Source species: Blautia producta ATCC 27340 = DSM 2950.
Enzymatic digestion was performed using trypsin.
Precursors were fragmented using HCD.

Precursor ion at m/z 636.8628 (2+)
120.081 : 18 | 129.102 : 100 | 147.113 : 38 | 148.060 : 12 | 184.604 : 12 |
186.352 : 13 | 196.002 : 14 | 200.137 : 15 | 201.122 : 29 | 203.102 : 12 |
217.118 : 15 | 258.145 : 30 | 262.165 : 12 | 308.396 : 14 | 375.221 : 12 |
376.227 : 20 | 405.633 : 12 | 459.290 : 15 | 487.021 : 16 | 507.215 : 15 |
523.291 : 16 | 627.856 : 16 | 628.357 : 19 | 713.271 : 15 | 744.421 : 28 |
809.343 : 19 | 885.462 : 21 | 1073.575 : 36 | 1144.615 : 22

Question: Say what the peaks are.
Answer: 147.113 is y1 +K; 459.290 is y4 +AIQ; 744.421 is y7 +AVD; 1073.575 is y10 +TEV; 1144.615 is y11 +A; 200.137 is b2 +KA; 885.462 is b9; 129.102 is y1-18; 258.145 is y2-17; 627.856 is p-18^2; 628.357 is p-18^2+i

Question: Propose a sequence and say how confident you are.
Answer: KATEVAVDAIQK (secure)

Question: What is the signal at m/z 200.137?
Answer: The ion b2 accounts for m/z 200.137: the first 2 residues (KA), charge 1+.

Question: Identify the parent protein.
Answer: Chaperonin GroEL (groL, A0ABX6JG27), residues 121 to 132.

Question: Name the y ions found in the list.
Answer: y1, y4, y7, y10 and y11.

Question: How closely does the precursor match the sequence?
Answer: The expected m/z is 636.8615, making the error +2.0 ppm.